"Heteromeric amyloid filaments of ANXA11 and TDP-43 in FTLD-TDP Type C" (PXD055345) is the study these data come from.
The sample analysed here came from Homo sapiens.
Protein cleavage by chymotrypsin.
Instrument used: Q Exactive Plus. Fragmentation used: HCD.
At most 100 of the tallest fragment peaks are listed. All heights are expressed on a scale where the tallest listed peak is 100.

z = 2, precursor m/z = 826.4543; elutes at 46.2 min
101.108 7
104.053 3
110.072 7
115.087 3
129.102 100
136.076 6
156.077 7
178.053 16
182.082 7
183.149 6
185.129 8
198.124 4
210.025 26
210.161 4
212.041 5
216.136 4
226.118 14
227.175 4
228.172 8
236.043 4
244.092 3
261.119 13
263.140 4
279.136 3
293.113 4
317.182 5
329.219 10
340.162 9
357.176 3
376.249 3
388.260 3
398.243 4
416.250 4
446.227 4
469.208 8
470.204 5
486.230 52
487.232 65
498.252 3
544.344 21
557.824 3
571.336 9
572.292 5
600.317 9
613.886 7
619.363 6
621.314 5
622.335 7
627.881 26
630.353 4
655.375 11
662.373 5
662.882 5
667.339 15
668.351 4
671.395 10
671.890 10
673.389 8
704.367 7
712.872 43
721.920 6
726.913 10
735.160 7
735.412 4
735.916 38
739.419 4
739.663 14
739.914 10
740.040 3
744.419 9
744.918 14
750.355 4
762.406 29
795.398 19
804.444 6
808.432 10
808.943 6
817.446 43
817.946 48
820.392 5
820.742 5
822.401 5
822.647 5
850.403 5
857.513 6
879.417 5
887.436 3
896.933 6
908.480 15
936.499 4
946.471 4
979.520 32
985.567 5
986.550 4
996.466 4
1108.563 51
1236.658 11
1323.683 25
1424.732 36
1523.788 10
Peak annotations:
- y1 +Y, 182.08
- y5, 667.34
- y6 +Q, 795.40
- y7 +L, 908.48
- y8 +A, 979.52
- y9 +E, 1108.56
- y10 +K, 1236.66
- y11 +S, 1323.68
- y12 +T, 1424.73
- y12^2, 712.87
- y13^2 +V, 762.41
- b2 +KV, 228.17
- b3 +T, 329.22
- b4 +S, 416.25
- b5 +K, 544.34
- b6 +E, 673.39
- b7 +A, 744.42
- b8 +L, 857.51
- b9 +Q, 985.57
- b10^2 +R, 571.34
- b11^2 +I, 627.88
- b12^2 +S, 671.40
- b13^2 +E, 735.92
- y2-18, 293.11
- y7-17^2, 446.23
- b2-18, 210.16
- b4-18, 398.24
- b6-18, 655.38
- b11-17^2, 619.36
- b12-17^2, 662.88
- b13-18^2, 726.91
- a1, 101.11
- precursor-18^2, 817.45
- precursor-17^2, 817.95
- internal AL, 185.13
- internal TSK, 317.18
- immonium Y, 136.08
Best candidate: KVTSKEALQRISEY (0.99)
Chemical formula: C72H122N20O24
Error: -0.0 ppm
Explained intensity: 50%
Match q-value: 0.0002
Protein match: Probable ATP-dependent RNA helicase DDX46 (DDX46, Q7L014)
Position in protein: 948-961
Neutral mass: 1650.894 Da
Residues the ladder does not order: none